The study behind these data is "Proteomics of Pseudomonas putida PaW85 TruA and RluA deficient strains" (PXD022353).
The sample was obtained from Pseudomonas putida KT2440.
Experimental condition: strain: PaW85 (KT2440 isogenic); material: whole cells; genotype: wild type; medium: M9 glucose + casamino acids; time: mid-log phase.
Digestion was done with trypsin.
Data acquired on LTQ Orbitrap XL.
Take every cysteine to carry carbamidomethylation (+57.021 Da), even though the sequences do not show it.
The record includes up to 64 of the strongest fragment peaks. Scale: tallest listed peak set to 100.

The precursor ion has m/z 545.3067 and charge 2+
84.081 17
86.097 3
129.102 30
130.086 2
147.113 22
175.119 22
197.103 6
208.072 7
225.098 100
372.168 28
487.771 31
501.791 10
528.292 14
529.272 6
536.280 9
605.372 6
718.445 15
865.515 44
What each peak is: y1 (147.113), y6 (718.445), y7 (865.515), y8(2+) (501.791), b2 (225.098), b3 (372.168), y1-18 (129.102), y1-17 (130.086), a2 (197.103), K-17 immonium (84.081), L/I immonium (86.097)
Peptide matches:
- SHFLTTQKK	0.99
Monoisotopic mass: 1088.5978 Da
Explained intensity: 74%
Backbone bonds with an ion: 4 of 8
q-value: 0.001
Organism: Pseudomonas putida
Precursor neutral mass: 1088.599 Da
Order taken from the database: L4-K8